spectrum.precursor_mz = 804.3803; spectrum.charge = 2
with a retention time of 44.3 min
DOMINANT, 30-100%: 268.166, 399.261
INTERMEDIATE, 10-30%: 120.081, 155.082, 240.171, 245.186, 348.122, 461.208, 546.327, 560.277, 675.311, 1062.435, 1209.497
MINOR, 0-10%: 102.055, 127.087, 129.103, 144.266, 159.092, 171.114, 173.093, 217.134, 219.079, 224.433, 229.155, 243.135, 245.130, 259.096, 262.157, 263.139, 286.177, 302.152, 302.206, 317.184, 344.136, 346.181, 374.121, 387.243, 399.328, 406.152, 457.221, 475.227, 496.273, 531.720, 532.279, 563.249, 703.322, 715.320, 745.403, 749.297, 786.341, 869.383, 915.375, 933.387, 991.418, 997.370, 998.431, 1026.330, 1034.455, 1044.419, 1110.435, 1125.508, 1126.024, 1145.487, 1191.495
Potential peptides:
1. M(+15.99)AELVDEEEFPGLL [0.99]
Mods: oxidation on M1
Error: +1.5 ppm
Explained intensity: 75%
Cleavages seen: 10 of 13
Source protein: Adenylosuccinate synthetase (purA, A0A1M6D4E7)
Residues: 147-160
Measured neutral mass: 1606.746 Da
Cleavage: one end was not made by the enzyme
Ion assignments:
- imm(E), 102.055
- imm(F), 120.081
- b2-64, 155.082
- int. GL, 171.114
- int. FP-28, 217.134
- b2, 219.079
- int. EL, 243.135
- int. FP, 245.130
- y2, 245.186
- int. PGL, 268.166
- int. FPG, 302.152
- y3, 302.206
- b3, 348.122
- int. DEE, 374.121
- y4, 399.261
- b4, 461.208
- b5-64, 496.273
- a5, 532.279
- y5, 546.327
- b5, 560.277
- b6, 675.311
- b7-18, 786.341
- b8-64, 869.383
- b8-18, 915.375
- b8, 933.387
- b9-64, 998.431
- b9-18, 1044.419
- b9, 1062.435
- b10-18, 1191.495
- b10, 1209.497

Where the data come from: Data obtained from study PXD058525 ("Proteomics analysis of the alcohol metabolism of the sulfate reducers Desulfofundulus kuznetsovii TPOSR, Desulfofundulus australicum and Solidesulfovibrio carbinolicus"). Sample conditions: organism: Desulfofundulus kuznetsovii; strain: TPOSR; material: cells; genotype: wild type; treatment: electron donor: lactate (control); dose: 20 mM; time: mid-exponential phase; setting: 55 °C. Enzymatic digestion was performed using trypsin. Instrument: Orbitrap Exploris 480, HCD.